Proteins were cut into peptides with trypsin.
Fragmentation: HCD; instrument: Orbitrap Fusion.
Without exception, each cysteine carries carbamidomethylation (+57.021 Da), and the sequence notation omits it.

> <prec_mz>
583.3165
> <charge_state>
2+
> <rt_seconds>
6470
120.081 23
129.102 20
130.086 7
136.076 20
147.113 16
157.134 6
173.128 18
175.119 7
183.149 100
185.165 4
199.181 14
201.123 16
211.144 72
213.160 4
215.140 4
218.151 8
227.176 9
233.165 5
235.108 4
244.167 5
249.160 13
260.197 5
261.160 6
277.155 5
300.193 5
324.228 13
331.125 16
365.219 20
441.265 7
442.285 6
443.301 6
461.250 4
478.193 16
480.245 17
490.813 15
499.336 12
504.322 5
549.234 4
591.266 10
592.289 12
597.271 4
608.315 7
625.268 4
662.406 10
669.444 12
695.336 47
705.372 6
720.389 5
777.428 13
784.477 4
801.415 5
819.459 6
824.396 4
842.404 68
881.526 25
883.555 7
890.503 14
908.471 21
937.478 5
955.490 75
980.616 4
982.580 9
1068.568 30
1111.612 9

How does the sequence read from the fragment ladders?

With m/z 583.3165 and charge 2+, the precursor has a neutral mass of 1164.618 Da.

Take water plus a proton (19.018) as the start and read the y series from the C-terminus:
y1 147.113: +128.095 = K
y2 218.151: +71.038 = A
y3 365.219: +147.068 = F
y4 480.245: +115.026 = D
y6 695.336: +215.091 = a gap consistent with N + T, or Q + S
y7 842.404: +147.068 = F
y8 955.490: +113.086 = L/I
y9 1068.568: +113.078 = L/I
From the last y ion to the intact peptide (MH+): 97.06 = P

b ions: N-terminus first, starting mass one proton (1.007):
b2 211.144: +210.137 = a gap consistent with L/I + P
b3 324.228: +113.084 = L/I
b? 801.415: +477.187 = a gap, not read here
The gap from the last b ion to the whole peptide (MH+, less water) is 346.20, which corresponds to a gap, not read here

These singly charged ions give only part of the sequence: PLLF(215.091 Da)DFAK. Mass does not tell L from I, so L stands for either.

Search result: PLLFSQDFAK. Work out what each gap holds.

215.091 Da is SQ, whose residues add up to 215.091.
Whole peptide: calculated 1164.618 Da, measured 1164.618.

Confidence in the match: almost certain, 99%
Ions assigned:
* 147.113 = y1 +K
* 218.151 = y2 +A
* 365.219 = y3 +F
* 480.245 = y4 +D
* 695.336 = y6 +SQ
* 842.404 = y7 +F
* 955.490 = y8 +L
* 1068.568 = y9 +L
* 211.144 = b2 +PL
* 324.228 = b3 +L
* 801.415 = b7
* 129.102 = y1-H2O
* 130.086 = y1-NH3
* 201.123 = y2-NH3
* 824.396 = y7-H2O
* 937.478 = y8-H2O
* 183.149 = a2
* 199.181 = int(LL-CO)
* 227.176 = int(LL)
* 233.165 = int(LF-CO)
* 235.108 = int(FS)
* 261.160 = int(LF)
* 331.125 = int(SQD)
* 478.193 = int(FSQD)
* 120.081 = imm F